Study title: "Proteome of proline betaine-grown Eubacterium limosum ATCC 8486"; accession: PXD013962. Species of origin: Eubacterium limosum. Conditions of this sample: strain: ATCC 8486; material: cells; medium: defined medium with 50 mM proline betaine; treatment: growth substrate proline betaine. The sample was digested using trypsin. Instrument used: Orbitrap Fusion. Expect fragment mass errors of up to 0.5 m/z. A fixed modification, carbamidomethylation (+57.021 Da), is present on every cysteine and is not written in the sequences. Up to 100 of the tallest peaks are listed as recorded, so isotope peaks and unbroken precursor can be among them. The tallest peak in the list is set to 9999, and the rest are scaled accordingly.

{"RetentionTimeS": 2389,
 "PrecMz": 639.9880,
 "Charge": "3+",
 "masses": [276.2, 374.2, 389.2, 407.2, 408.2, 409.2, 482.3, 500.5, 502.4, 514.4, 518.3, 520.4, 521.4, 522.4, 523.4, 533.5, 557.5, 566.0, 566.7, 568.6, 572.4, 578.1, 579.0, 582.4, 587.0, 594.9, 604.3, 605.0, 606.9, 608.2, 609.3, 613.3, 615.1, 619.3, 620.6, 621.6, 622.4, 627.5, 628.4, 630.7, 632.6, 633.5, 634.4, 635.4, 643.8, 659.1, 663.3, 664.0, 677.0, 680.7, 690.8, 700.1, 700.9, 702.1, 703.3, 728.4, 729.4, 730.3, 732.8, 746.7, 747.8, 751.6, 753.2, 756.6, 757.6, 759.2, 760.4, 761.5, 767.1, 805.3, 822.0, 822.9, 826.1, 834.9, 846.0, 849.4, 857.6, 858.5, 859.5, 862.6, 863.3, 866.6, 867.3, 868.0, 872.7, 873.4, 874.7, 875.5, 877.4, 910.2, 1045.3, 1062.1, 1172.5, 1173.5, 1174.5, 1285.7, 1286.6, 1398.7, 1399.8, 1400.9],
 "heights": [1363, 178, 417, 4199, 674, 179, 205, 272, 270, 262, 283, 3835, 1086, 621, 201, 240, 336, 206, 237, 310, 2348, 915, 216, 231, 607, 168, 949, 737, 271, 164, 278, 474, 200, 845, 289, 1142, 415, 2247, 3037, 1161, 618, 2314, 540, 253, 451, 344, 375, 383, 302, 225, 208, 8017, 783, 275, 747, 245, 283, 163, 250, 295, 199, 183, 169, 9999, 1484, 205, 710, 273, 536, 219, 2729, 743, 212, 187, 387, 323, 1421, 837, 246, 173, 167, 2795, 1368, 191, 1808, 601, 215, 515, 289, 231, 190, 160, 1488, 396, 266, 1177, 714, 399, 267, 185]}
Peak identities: y2 +TR (276.2), y3 +M (407.2), y4 +L (520.4), y5 +L (633.5), y6 +I (746.7), y7 +E (875.5), y13++ (760.4), y15++ +PD (866.6), y16++ +S (910.2), b5 (514.4), b6 +I (627.5), b11 (1172.5), b12 +I (1285.7), b13 +L (1398.7), b13++ (700.1), b15++ +LM (822.0), b16++ +T (872.7), y4-H2O (502.4), b11-H2O++ (578.1), b14++ or b7 (756.6), y3 M+1 (408.2), y4 M+1 (521.4), y5 M+1 (634.4), b11 M+1 (1173.5), b12 M+1 (1286.6), b13 M+1 (1399.8)
Peptide call: VSPDDIETDAEILLMTR
How sure: 99%
Other contenders: n/a
PTMs: none
Calculated mass: 1916.9401 Da
Precursor error: +1.1 ppm
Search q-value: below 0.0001
Source protein: Fructose-1,6-bisphosphatase class 3 (fbp, A0AAC9W1U4)
Observed mass: 1916.942 Da
Stretches of unproven order: P3-D4, E7-A10